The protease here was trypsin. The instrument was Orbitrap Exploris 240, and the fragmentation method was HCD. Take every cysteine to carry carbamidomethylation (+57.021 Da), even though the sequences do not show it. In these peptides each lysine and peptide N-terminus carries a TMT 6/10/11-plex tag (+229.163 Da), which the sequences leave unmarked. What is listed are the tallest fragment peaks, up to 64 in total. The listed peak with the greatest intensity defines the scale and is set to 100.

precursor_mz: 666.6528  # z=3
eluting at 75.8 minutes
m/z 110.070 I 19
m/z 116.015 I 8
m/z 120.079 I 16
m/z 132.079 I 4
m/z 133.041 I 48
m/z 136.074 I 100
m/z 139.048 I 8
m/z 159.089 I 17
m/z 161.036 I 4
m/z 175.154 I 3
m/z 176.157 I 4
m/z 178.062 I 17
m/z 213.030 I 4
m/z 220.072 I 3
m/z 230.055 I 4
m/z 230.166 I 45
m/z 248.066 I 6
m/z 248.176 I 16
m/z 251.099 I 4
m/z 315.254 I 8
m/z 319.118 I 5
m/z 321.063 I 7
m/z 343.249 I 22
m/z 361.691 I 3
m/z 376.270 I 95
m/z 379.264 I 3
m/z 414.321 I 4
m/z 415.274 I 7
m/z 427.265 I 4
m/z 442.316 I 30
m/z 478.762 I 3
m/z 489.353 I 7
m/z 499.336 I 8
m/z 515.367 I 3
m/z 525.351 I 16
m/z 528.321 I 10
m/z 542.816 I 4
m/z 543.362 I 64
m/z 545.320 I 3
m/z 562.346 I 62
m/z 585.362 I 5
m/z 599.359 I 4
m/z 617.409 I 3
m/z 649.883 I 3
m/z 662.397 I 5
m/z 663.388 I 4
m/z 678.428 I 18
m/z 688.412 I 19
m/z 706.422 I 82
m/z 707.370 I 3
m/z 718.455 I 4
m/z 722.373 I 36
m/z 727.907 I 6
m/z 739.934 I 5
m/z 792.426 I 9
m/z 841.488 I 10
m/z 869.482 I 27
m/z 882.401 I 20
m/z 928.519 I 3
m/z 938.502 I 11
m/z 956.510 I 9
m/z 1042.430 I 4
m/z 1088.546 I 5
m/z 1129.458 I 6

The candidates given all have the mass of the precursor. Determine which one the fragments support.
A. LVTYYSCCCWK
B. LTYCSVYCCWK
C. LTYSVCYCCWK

A
Match counts for b and y ions: 12 for A, 6 for B and 6 for C.

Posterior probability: 99%
Interpreted peaks:
133.041,immonium C(cam)
136.074,immonium Y
159.089,immonium W
220.072,int(SC-CO)
230.055,int(SC-H2O)
230.166,intact tag
248.066,int(SC)
251.099,int(YS)
315.254,a1
321.063,int(CC)
343.249,b1
361.691,y3(2+)
376.270,y1
414.321,a2
442.316,b2
515.367,a3
525.351,b3-H2O
543.362,b3
545.320,y2-NH3
562.346,y2
678.428,a4
688.412,b4-H2O
706.422,b4
722.373,y3
841.488,a5
869.482,b5
882.401,y4
928.519,a6
938.502,b6-H2O
956.510,b6
1042.430,y5
1129.458,y6